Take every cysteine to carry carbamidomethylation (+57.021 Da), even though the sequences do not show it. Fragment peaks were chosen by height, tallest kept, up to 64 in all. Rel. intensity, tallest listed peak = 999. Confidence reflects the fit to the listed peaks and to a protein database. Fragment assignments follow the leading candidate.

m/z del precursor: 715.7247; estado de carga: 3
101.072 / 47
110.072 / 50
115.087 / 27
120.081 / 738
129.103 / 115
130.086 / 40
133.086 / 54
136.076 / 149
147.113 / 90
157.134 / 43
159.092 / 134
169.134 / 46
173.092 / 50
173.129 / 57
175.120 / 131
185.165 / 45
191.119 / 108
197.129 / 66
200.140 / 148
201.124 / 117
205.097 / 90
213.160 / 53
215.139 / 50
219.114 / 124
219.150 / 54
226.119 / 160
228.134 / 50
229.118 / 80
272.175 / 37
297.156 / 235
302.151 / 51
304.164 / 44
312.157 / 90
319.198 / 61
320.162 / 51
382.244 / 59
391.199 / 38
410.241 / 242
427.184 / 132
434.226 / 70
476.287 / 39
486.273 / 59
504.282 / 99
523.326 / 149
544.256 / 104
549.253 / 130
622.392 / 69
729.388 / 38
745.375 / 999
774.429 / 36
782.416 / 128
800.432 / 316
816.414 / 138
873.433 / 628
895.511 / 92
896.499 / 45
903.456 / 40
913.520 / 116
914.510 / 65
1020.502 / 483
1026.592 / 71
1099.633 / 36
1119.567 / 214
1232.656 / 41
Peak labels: {"147.113": "y1 +K", "319.198": "y3 +TA", "434.226": "y4 +D", "549.253": "y5 +D", "745.375": "y7 +PV", "816.414": "y8 +A", "873.433": "y9 +G", "1020.502": "y10 +F", "1119.567": "y11 +V", "1232.656": "y12 +I", "219.114": "b2 +FA", "320.162": "b3 +T", "391.199": "b4 +A", "504.282": "b5 +L", "729.388": "b7 +PQ", "800.432": "b8 +A", "913.520": "b9 +I", "1026.592": "b10 +I", "129.103": "y1-H2O", "130.086": "y1-NH3", "200.140": "y2-H2O", "201.124": "y2-NH3", "302.151": "b3-H2O", "486.273": "b5-H2O", "782.416": "b8-H2O", "895.511": "b9-H2O", "191.119": "a2", "476.287": "a5", "169.134": "int(PV-CO)", "173.092": "int(AT)", "185.165": "int(IV-CO)", "197.129": "int(PV)", "205.097": "int(FG)", "213.160": "int(IV)", "226.119": "int(PQ)", "297.156": "int(PQA)", "304.164": "int(VFG)", "312.157": "int(PVD)", "410.241": "int(ALPQ)", "427.184": "int(PVDD)", "523.326": "int(PQAII)", "622.392": "int(PQAIIV)", "101.072": "immonium Q", "120.081": "immonium F"}
Candidate: FATALPQAIIVFGAPVDDTAK
Match probability: 99%
Molecular formula: C100H157N23O29
Mass error: +0.2 ppm
Matched intensity: 84%
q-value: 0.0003
Observed mass: 2144.152 Da
Order taken from the database: F1-A2, P6-Q7, P15-V16, T19-A20

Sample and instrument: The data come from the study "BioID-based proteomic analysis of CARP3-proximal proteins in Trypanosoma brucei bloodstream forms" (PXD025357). This sample is of Trypanosoma brucei origin. The sample: material: cells; time: bloodstream form. Enzyme used for proteolysis: trypsin. Spectra from Q Exactive. Fragments with a clear isotope pattern were recalculated as singly charged ions.